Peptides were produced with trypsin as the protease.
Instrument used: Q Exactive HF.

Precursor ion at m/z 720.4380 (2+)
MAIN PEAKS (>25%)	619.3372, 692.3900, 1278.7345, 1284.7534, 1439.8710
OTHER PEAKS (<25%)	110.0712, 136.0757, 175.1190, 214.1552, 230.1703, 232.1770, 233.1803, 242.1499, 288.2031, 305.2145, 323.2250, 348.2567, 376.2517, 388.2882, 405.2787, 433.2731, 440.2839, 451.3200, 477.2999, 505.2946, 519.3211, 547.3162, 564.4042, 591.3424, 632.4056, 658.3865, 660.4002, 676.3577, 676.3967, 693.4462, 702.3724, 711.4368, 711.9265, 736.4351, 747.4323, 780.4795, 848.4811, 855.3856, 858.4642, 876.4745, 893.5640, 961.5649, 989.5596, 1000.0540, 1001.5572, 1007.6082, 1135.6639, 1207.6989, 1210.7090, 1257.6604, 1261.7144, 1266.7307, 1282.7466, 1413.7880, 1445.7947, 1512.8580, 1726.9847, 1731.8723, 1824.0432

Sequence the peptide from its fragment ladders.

In neutral form, the 2+ precursor at m/z 720.4380 has a mass of 1438.861 Da.

Stepping through the y ions from the C-terminus, beginning from water plus a proton (19.018):
y1 451.3200: +432.3022 = K(+304.21)
y2 564.4042: +113.0842 = L/I
y3 693.4462: +129.0420 = E
y4 780.4795: +87.0333 = S
y5 893.5640: +113.0845 = L/I
y6 1007.6082: +114.0442 = N
From: last y ion; to: whole peptide (MH+); difference: 432.26 = Q with the terminal +304.21

Starting from a proton (1.007), the b series reads from the N-terminus:
b1 433.2731: +432.2658 = Q with the terminal +304.21
b2 547.3162: +114.0431 = N
b3 660.4002: +113.0840 = L/I
b4 747.4323: +87.0321 = S
b5 876.4745: +129.0422 = E
b6 989.5596: +113.0851 = L/I
Going from the last b ion to the whole peptide (MH+ minus water): 432.30 = K(+304.21)

We match the spectrum to [TMTpro]-QNISEIK[TMTpro], calculated mass 1438.864 Da. Telling L from I takes more than these masses.

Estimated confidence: high
Fragment ions: 1439.8710 -> p | 451.3200 -> y1 | 876.4745 -> b5 | 780.4795 -> y4 | 989.5596 -> b6 | 305.2145 -> intact tag | 660.4002 -> b3 | 547.3162 -> b2 | 433.2731 -> b1 | 564.4042 -> y2 | 1007.6082 -> y6 | 747.4323 -> b4 | 711.9265 -> p-NH3^2 | 632.4056 -> a3 | 693.4462 -> y3 | 893.5640 -> y5 | 858.4642 -> b5-H2O | 711.4368 -> p-H2O^2 | 848.4811 -> a5 | 405.2787 -> a1 | 961.5649 -> a6 | 519.3211 -> a2